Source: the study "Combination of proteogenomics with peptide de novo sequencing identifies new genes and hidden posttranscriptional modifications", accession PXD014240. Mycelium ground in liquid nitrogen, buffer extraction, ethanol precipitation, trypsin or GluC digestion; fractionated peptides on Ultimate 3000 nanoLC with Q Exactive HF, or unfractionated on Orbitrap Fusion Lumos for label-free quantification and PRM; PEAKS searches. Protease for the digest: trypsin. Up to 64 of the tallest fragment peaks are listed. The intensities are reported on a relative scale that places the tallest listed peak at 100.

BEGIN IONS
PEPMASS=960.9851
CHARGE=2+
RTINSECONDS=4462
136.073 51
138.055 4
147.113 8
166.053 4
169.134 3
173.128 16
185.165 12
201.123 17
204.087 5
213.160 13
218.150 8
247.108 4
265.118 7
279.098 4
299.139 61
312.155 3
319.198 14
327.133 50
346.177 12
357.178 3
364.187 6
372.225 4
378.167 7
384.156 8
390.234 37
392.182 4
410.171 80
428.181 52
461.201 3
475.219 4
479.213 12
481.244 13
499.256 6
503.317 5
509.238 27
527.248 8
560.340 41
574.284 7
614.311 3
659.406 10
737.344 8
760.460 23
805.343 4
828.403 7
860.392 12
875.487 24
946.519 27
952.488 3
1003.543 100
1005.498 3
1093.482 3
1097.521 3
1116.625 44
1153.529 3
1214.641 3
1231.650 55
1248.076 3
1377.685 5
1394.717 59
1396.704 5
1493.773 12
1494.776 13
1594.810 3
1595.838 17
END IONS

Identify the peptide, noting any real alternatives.
YYTVYDLGADTVGIATAK
Probability correct: 0.99

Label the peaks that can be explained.
147.113 -> y_1, 218.150 -> y_2, 319.198 -> y_3, 390.234 -> y_4, 503.317 -> y_5, 560.340 -> y_6, 659.406 -> y_7, 760.460 -> y_8, 875.487 -> y_9, 946.519 -> y_10, 1003.543 -> y_11, 1116.625 -> y_12, 1231.650 -> y_13, 1394.717 -> y_14, 1493.773 -> y_15, 327.133 -> b_2, 428.181 -> b_3, 527.248 -> b_4, 805.343 -> b_6, 201.123 -> y_2-NH3, 372.225 -> y_4-H2O, 1377.685 -> y_14-NH3, 410.171 -> b_3-H2O, 509.238 -> b_4-H2O, 299.139 -> a_2, 499.256 -> a_4, 247.108 -> internal YT-H2O, 265.118 -> internal YT, 279.098 -> internal YD, 346.177 -> internal YTV-H2O, 357.178 -> internal DLGA, 364.187 -> internal YTV, 378.167 -> internal VYD, 392.182 -> internal YDL, 479.213 -> internal TVYD, 1494.776 -> y_15 M+1

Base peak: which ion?
The peak at m/z 1003.543 comes from y_11, that is, the last 11 residues (GADTVGIATAK), charge 1+.